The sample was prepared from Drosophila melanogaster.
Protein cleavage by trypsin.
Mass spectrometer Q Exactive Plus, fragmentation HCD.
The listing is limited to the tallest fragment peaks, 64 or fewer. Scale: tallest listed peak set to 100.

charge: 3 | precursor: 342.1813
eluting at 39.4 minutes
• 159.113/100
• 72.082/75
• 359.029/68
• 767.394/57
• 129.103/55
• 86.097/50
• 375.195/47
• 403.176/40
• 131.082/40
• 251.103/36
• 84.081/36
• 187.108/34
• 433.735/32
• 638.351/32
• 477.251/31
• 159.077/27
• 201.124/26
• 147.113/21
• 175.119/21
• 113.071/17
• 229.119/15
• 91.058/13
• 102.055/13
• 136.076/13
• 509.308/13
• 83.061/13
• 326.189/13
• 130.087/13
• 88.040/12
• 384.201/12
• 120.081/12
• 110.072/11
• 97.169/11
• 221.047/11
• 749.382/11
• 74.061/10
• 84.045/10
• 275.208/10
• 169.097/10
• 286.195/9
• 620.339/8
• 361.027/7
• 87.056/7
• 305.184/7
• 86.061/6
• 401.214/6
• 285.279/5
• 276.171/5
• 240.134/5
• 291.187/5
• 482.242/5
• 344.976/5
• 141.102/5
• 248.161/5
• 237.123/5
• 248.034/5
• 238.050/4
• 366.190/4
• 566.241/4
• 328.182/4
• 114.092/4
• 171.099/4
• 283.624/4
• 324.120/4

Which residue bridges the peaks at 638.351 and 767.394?
Difference 129.043, in line with glutamate (E) (residue mass 129.043).

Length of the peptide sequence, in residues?
The peptide has 9 residues.

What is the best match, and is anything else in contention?
ASVEESFKK (confidence 99%)

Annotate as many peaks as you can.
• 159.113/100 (?)
• 72.082/75 (immonium V)
• 359.029/68 (?)
• 767.394/57 (y6)
• 129.103/55 (y1-H2O)
• 86.097/50 (?)
• 375.195/47 (y6-H2O 2+)
• 403.176/40 (?)
• 131.082/40 (a2)
• 251.103/36 (?)
• 84.081/36 (immonium K-NH3)
• 187.108/34 (?)
• 433.735/32 (y7 2+)
• 638.351/32 (y5)
• 477.251/31 (y8 2+)
• 159.077/27 (b2)
• 201.124/26 (?)
• 147.113/21 (y1)
• 175.119/21 (?)
• 113.071/17 (?)
• 229.119/15 (?)
• 91.058/13 (?)
• 102.055/13 (immonium E)
• 136.076/13 (?)
• 509.308/13 (y4)
• 83.061/13 (?)
• 326.189/13 (?)
• 130.087/13 (y1-NH3)
• 88.040/12 (?)
• 384.201/12 (y6 2+)
• 120.081/12 (immonium F)
• 110.072/11 (?)
• 97.169/11 (?)
• 221.047/11 (?)
• 749.382/11 (y6-H2O)
• 74.061/10 (y1 2+)
• 84.045/10 (immonium E-H2O)
• 275.208/10 (y2)
• 169.097/10 (?)
• 286.195/9 (?)
• 620.339/8 (y5-H2O)
• 361.027/7 (?)
• 87.056/7 (?)
• 305.184/7 (?)
• 86.061/6 (?)
• 401.214/6 (?)
• 285.279/5 (?)
• 276.171/5 (?)
• 240.134/5 (b3-H2O)
• 291.187/5 (?)
• 482.242/5 (?)
• 344.976/5 (?)
• 141.102/5 (?)
• 248.161/5 (?)
• 237.123/5 (?)
• 248.034/5 (?)
• 238.050/4 (?)
• 366.190/4 (?)
• 566.241/4 (?)
• 328.182/4 (?)
• 114.092/4 (?)
• 171.099/4 (?)
• 283.624/4 (?)
• 324.120/4 (?)

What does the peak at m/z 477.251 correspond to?
The ion y8 2+ accounts for m/z 477.251: the last 8 residues (SVEESFKK), charge 2+.